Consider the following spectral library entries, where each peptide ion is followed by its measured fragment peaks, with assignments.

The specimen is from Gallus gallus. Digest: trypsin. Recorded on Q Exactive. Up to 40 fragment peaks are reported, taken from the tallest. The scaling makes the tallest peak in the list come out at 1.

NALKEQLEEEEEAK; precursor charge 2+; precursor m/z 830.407
102.055; 0.124 "immonium E" / 129.102; 1.000 "y1-H2O+" / 141.066; 0.076 / 147.112; 0.276 "y1+" / 158.093; 0.474 "a2+" / 175.119; 0.090
186.088; 0.857 "b2+" / 218.150; 0.410 "y2+" / 242.178; 0.263 / 259.092; 0.137 "int. EE" / 282.144; 0.099 "b3-NH3+" / 299.172; 0.621 "b3+"
329.183; 0.147 "y3-H2O+" / 347.193; 0.135 "y3+" / 371.205; 0.083 / 388.136; 0.084 "int. EEE" / 476.236; 0.200 "y4+" / 499.259; 0.096
538.297; 0.098 "b5-H2O+" / 556.309; 0.224 "b5+" / 605.278; 0.179 "y5+" / 681.325; 0.528 "y11++" / 684.369; 0.108 "b6+" / 734.322; 0.183 "y6+"
737.867; 0.348 "y12++" / 773.388; 0.100 "y13++" / 778.380; 0.076 / 812.895; 0.082 / 821.896; 0.324 "precursor-NH3++" / 863.363; 0.280 "y7+"
976.445; 0.334 "y8+" / 1087.478; 0.184 "y9-NH3+" / 1104.505; 0.329 "y9+" / 1144.495; 0.077 / 1215.538; 0.215 "y10-H2O+" / 1233.548; 0.875 "y10+"
1313.610; 0.072 / 1361.646; 0.572 "y11+" / 1442.657; 0.074 "b12+" / 1474.720; 0.130 "y12+"
Posterior probability: 99%

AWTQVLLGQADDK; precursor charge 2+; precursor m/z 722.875
101.071; 0.169 "immonium Q" / 110.072; 0.388 / 120.081; 0.139 / 130.073; 0.472 / 132.081; 0.208 / 136.077; 0.362
147.112; 0.294 "y1+" / 159.093; 0.329 "immonium W" / 183.117; 0.118 / 185.134; 0.195 / 187.091; 0.671 / 199.177; 0.499
201.124; 0.169 / 213.134; 0.203 / 227.173; 0.528 / 230.119; 0.717 / 242.123; 0.120 / 258.124; 0.704 "b2+"
262.140; 0.296 "y2+" / 329.184; 0.279 "int. TQV" / 341.177; 0.134 / 359.178; 0.129 / 377.167; 0.206 "y3+" / 448.205; 0.304 "y4+"
469.226; 0.116 / 487.236; 0.167 "b4+" / 576.263; 0.114 "y5+" / 633.285; 1.000 "y6+" / 687.224; 0.112 / 746.367; 0.644 "y7+"
829.433; 0.183 / 859.453; 1.000 "y8+" / 862.530; 0.275 / 930.482; 0.180 / 958.518; 0.563 "y9+" / 1069.551; 0.138 "y10-NH3+"
1086.580; 0.164 "y10+" / 1116.578; 0.238 / 1187.627; 0.434 "y11+" / 1215.634; 0.113
Posterior probability: 99%

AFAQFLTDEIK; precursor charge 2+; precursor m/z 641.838
101.071; 0.155 "immonium Q" / 104.054; 0.090 / 110.072; 0.122 / 120.081; 1.000 "immonium F" / 130.079; 0.132 / 136.076; 0.112
143.118; 0.113 / 147.113; 0.180 "y1+" / 159.100; 0.095 / 171.109; 0.118 / 175.114; 0.209 / 183.102; 0.149
185.135; 0.097 / 191.118; 0.845 "a2+" / 200.117; 0.354 / 215.139; 0.172 "int. LT" / 219.114; 0.635 "b2+" / 228.134; 0.259
234.147; 0.114 / 243.134; 0.154 "int. EI" / 260.195; 0.123 "y2+" / 272.162; 0.207 / 290.150; 0.104 "b3+" / 313.222; 0.133
347.173; 0.090 "int. FAQ" / 459.209; 0.094 "int. LTDE" / 488.272; 0.098 / 504.271; 0.154 "y4+" / 605.311; 0.271 "y5+" / 684.441; 0.257
717.410; 0.328 / 812.495; 0.104 / 830.493; 0.086 / 865.466; 0.477 "y7+" / 918.477; 0.082 / 944.540; 0.159
976.503; 0.186 "y8-NH3+" / 993.523; 0.099 "y8+" / 1064.560; 0.278 "y9+" / 1171.668; 0.096
Posterior probability: 99%

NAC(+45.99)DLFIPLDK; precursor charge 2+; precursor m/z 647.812
101.071; 0.072 / 102.052; 0.025 / 104.053; 0.113 / 110.072; 0.238 / 113.071; 0.081 / 120.081; 0.414 "immonium F"
122.009; 0.074 / 130.077; 0.079 / 136.076; 0.134 / 141.066; 0.183 / 143.120; 0.026 / 147.113; 0.111 "y1+"
155.082; 0.031 / 158.092; 0.528 "a2+" / 159.087; 0.122 / 171.113; 0.028 / 175.110; 0.198 / 183.138; 0.110
186.087; 0.258 "b2+" / 199.178; 0.058 / 201.123; 0.062 "int. DL-CO" / 211.144; 0.054 "int. IP" / 215.139; 0.045 / 221.041; 0.024 "int. AC(+45.99)"
229.118; 0.068 "int. DL" / 234.153; 0.038 / 244.116; 0.066 / 254.152; 0.029 / 262.138; 0.251 "y2+" / 265.030; 0.024 "int. C(+45.99)D"
318.058; 0.028 "b3-NH3+" / 326.171; 0.111 "int. PLD" / 378.118; 0.103 / 431.195; 0.029 / 450.110; 0.040 "b4+" / 454.268; 0.038 "y4-H2O+"
472.277; 1.000 "y4+" / 525.179; 0.061 / 585.360; 0.079 "y5+" / 732.355; 0.157
Posterior probability: 99%